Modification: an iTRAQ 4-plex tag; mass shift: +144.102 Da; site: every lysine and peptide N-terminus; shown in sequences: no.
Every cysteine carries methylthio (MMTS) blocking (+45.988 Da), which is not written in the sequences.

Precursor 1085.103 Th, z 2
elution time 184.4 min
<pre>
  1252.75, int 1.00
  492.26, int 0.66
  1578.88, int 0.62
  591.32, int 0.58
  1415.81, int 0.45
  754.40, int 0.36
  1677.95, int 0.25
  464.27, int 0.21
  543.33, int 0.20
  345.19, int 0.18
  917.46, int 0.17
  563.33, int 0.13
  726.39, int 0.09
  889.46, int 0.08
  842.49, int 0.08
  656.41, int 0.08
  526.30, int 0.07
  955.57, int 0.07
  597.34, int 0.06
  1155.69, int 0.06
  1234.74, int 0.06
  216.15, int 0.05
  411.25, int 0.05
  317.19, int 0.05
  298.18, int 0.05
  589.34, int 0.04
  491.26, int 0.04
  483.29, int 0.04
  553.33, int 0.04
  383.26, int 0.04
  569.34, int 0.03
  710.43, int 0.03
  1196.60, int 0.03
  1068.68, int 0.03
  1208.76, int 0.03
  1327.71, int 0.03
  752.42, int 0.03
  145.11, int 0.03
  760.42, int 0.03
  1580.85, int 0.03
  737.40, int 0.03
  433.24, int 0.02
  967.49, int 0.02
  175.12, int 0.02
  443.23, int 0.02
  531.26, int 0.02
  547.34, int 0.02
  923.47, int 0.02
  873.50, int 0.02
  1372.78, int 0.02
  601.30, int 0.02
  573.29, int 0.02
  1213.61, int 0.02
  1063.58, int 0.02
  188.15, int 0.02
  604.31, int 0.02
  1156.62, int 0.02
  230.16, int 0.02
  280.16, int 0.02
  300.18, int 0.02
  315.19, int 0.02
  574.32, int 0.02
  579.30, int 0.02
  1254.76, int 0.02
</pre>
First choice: AEFVYYPSLIWIPTGLR (0.99)
Share of listed intensity explained: 85%
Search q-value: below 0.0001
Protein match: NAD(P)/FAD-dependent oxidoreductase (DN052_06865, A0A2W1KJS3)
Residues the ladder does not order: S8-L9, P13-L16
Fragment matches:
145.11,tag ion
175.12,y1+
188.15,a1+
216.15,b1+
280.16,internal PSL-H2O
298.18,internal PSL
317.19,a2+
345.19,b2+
464.27,a3+
492.26,b3+
526.30,y5-NH3+
543.33,y5+
569.34,y10-H2O++
591.32,b4+
597.34,internal PSLIW
656.41,y6+
710.43,internal PSLIWI
726.39,a5+
754.40,b5+
842.49,y7+
889.46,a6+
917.46,b6+
955.57,y8+
1155.69,y10+
1196.60,b9-H2O+
1234.74,y11-H2O+
1252.75,y11+
1327.71,b10+
1415.81,y12+
1578.88,y13+
1677.95,y14+

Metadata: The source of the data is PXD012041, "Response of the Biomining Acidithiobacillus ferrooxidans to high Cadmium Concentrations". The biological source of the sample is Acidithiobacillus ferrooxidans ATCC 53993. The digesting enzyme was trypsin. Recorded on TripleTOF 5600.